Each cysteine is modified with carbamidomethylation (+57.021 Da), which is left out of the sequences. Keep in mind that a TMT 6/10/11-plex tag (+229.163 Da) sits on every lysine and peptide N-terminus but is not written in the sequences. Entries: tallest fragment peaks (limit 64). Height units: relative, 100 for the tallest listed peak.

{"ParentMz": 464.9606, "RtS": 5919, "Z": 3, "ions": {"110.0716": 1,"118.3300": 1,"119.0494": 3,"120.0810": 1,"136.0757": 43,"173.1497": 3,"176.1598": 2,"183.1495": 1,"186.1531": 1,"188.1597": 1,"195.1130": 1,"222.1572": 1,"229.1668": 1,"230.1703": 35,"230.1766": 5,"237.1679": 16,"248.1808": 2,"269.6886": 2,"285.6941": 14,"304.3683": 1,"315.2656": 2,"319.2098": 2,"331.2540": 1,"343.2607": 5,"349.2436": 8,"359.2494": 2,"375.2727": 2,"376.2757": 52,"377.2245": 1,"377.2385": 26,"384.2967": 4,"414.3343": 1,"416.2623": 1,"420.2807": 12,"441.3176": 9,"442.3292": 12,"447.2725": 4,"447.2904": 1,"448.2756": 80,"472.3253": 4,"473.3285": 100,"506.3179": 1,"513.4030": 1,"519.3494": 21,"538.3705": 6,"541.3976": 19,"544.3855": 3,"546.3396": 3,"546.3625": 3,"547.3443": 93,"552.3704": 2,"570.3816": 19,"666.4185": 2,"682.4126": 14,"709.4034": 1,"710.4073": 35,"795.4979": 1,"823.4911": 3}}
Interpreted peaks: 120.0810: Imm-F; 136.0757: Imm-Y; 195.1130: int(PP); 230.1703: tag ion; 237.1679: y2^2+; 285.6941: y3^2+; 349.2436: a1; 359.2494: y1-NH3; 376.2757: y1; 377.2385: b1; 420.2807: a2; 448.2756: b2; 473.3285: y2; 519.3494: a3; 547.3443: b3; 552.3704: y3-H2O; 570.3816: y3; 682.4126: a4; 710.4073: b4; 795.4979: a5; 823.4911: b5
Peptide call: FAVYLPPK, confident, 99%
PTMs: only the fixed ones
Formula: C64[13C]8H111N11[15N]2O14
Precursor mass error: +1.2 ppm
Backbone bonds with an ion: 7 of 7
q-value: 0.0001
Neutral mass: 1391.860 Da

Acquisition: The sample analysed here came from Homo sapiens. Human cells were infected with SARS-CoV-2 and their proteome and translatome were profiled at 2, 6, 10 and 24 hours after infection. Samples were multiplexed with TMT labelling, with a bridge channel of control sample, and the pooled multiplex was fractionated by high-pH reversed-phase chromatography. The sample: run type: fraction series; material: cells; fraction: 8. Digestion: trypsin. Instrument: Q Exactive HF, HCD.